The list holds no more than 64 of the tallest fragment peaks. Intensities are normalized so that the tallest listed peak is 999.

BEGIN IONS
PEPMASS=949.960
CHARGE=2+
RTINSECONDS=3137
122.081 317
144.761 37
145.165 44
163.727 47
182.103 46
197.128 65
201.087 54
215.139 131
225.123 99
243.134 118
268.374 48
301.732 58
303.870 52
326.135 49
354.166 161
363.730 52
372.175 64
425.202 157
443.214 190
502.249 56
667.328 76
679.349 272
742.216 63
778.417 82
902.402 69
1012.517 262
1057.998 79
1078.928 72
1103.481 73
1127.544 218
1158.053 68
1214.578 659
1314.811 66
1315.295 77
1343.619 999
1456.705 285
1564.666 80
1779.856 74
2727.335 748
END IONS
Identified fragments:
y5+	679.349
y6+ +V	778.417
y8+ +SF	1012.517
y9+ +D	1127.544
y10+ +S	1214.578
y11+ +E	1343.619
y12+ +I	1456.705
b2+ +EI	243.134
b3+ +E	372.175
b4+ +A	443.214
b2-H2O+	225.123
b3-H2O+	354.166
b4-H2O+	425.202
b6-H2O+	667.328
b10-H2O+	1103.481
a2+	215.139
internal EA	201.087
Candidate sequences:
* EIEAIESDSFVQQTFR - 99%
Molecular formula: C83H127N21O30
Monoisotopic mass: 1897.9058 Da
Matched intensity: 63%
Cleavages seen: 9 of 15
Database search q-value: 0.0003
Protein match: Serine/Arginine-related protein 53 (RSRC1, Q96IZ7)
Protein positions: 231-246
Species: Homo sapiens
Order not fixed by the main ion series: E1-I2, S9-F10, Q12-R16

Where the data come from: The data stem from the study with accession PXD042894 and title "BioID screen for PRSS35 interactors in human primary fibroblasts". The sample analysed here came from Homo sapiens. Experimental condition: strain: primary fibroblasts; material: cells; genotype: doxycycline-inducible PRSS35-BirA-HA; treatment: doxycycline + biotin; dose: 20 ng/ml doxycycline, 50 uM biotin; time: 16 h pre-treatment then 24 h with biotin; extract: streptavidin pull-down of biotinylated proteins. Peptides were generated by digestion with trypsin. Source instrument: Q Exactive HF.